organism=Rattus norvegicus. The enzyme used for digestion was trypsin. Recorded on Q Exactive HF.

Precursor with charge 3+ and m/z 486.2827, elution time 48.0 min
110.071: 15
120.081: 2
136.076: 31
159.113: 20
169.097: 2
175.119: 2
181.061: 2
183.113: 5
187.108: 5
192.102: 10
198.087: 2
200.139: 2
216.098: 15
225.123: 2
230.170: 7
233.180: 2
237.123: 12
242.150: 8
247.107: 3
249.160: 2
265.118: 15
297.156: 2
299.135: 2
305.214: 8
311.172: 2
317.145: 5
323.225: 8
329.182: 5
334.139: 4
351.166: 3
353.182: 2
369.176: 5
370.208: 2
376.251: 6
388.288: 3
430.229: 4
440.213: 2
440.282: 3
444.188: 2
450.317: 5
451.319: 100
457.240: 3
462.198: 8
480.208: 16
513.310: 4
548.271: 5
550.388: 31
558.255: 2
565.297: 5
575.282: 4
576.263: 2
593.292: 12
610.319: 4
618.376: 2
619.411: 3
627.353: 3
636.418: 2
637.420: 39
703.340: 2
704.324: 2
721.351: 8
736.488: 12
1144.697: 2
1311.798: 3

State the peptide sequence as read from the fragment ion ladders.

For the precursor at m/z 486.2827 in charge state 3+, the neutral mass is 1455.826 Da.

Take water plus a proton (19.018) as the start and read the y series from the C-terminus:
y1 451.319: +432.301 = K(+304.21)
y2 550.388: +99.069 = V
y3 637.420: +87.032 = S
y4 736.488: +99.068 = V
The whole peptide (MH+) lies 720.35 above the last y ion, matching a gap, left open

b-ion ladder, read starting at the N-terminus, from a single proton (1.007):
b2 265.118: +264.111 = possibly T + Y
b4 480.208: +215.090 = possibly N + T, or Q + S
b5 593.292: +113.084 = L/I
b6 721.351: +128.059 = Q

Sequence with mass gaps: (264.111 Da)(215.090 Da)LQVSVK[TMTpro]. L stands for leucine or isoleucine, which have the same mass.

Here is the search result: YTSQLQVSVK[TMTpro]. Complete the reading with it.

264.111 = YT (calculated 264.111)
215.090 = SQ (calculated 215.091)
The whole peptide comes to 1455.826 Da, against 1455.826 measured.

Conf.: secure
Ion assignments:
| m/z | ion |
|---|---|
| 451.319 | y1 |
| 550.388 | y2 |
| 637.420 | y3 |
| 736.488 | y4 |
| 265.118 | b2 |
| 480.208 | b4 |
| 593.292 | b5 |
| 721.351 | b6 |
| 619.411 | y3-H2O |
| 247.107 | b2-H2O |
| 334.139 | b3-H2O |
| 462.198 | b4-H2O |
| 575.282 | b5-H2O |
| 576.263 | b5-NH3 |
| 703.340 | b6-H2O |
| 704.324 | b6-NH3 |
| 237.123 | a2 |
| 565.297 | a5 |
| 159.113 | int(VS-CO) |
| 169.097 | int(VS-H2O) |
| 187.108 | int(VS) |
| 198.087 | int(SQ-H2O) |
| 216.098 | int(SQ) |
| 242.150 | int(QL) |
| 299.135 | int(TSQ-H2O) |
| 311.172 | int(SQL-H2O) |
| 317.145 | int(TSQ) |
| 329.182 | int(SQL) |
| 370.208 | int(QLQ) |
| 430.229 | int(TSQL) |
| 457.240 | int(SQLQ) |
| 136.076 | Y immonium |
| 305.214 | cleaved tag |